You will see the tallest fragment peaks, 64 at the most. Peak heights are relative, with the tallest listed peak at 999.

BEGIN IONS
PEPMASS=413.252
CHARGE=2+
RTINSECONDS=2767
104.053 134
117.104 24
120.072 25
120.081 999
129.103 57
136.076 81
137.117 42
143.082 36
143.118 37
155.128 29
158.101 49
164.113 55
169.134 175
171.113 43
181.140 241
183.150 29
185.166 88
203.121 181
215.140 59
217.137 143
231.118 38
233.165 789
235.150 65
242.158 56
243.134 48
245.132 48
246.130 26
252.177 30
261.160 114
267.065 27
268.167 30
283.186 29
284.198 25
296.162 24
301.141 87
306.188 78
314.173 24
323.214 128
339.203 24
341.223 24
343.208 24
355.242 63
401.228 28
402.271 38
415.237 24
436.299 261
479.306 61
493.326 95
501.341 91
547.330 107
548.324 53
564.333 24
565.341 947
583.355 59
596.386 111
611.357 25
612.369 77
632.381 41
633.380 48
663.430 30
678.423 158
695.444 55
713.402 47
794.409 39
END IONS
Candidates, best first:
- FIEIAAR(+6) [secure]
Formula: C32[13C]6H62N10O10 | Calculated mass: 824.4852 Da | Backbone bonds with an ion: 6 of 6 | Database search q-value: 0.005 | Measured neutral mass: 824.489 Da | Residues the ladder does not order: none
Annotated peaks: y1 181.14 | y2 252.18 | y3 323.21 | y4 436.30 | y5 565.34 | y6 678.42 | b2 261.16 | y1-NH3 164.11 | y2-NH3 235.15 | y3-NH3 306.19 | y5-H2O 547.33 | a2 233.17 | AA internal 143.08 | IE-CO internal 215.14 | IE internal 243.13 | EIA-H2O internal 296.16 | EIA internal 314.17 | imm F 120.08

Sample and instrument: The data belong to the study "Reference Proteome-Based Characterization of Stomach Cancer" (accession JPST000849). Species: Homo sapiens. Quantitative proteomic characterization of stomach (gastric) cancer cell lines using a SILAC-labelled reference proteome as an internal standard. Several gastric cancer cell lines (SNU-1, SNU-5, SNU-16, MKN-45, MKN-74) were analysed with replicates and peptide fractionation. Protease: trypsin. MS instrument: Q Exactive | fragmentation: HCD.